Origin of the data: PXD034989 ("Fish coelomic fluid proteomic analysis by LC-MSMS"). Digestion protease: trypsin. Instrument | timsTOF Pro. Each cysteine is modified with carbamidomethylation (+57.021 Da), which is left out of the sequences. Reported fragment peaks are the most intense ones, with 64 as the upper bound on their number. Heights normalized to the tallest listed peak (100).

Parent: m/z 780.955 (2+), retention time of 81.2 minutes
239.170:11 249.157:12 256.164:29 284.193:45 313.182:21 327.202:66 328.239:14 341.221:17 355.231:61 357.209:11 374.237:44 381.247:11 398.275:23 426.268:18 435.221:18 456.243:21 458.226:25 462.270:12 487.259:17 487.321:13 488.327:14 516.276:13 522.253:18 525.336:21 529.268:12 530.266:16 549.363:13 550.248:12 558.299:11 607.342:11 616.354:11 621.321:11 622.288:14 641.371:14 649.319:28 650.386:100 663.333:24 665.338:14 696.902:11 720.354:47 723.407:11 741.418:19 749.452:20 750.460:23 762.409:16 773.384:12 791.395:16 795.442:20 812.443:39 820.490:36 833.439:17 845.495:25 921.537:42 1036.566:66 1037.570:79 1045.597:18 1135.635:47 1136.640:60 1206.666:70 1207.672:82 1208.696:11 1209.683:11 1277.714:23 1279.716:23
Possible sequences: {"VALAAVDTAVYILNK": "99%"}
Modifications: none
Chemical formula: C72H121N17O21
Explained intensity: 62%
Cleavages seen: 10 of 14
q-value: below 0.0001
Observed mass: 1559.895 Da
Residues the ladder does not order: V1-L3, L13-K15
Assigned peaks: 256.164 [int(ALA)]; 284.193 [b3]; 327.202 [int(ALAA)]; 355.231 [b4]; 357.209 [y3-17]; 374.237 [y3]; 398.275 [a5]; 426.268 [b5]; 435.221 [int(TAVY)]; 487.321 [y4]; 525.336 [b6]; 650.386 [y5]; 723.407 [b8-18]; 741.418 [b8]; 749.452 [y6]; 812.443 [b9]; 820.490 [y7]; 921.537 [y8]; 1036.566 [y9]; 1037.570 [y9 isotope]; 1135.635 [y10]; 1136.640 [y10 isotope]; 1206.666 [y11]; 1207.672 [y11 isotope]; 1277.714 [y12]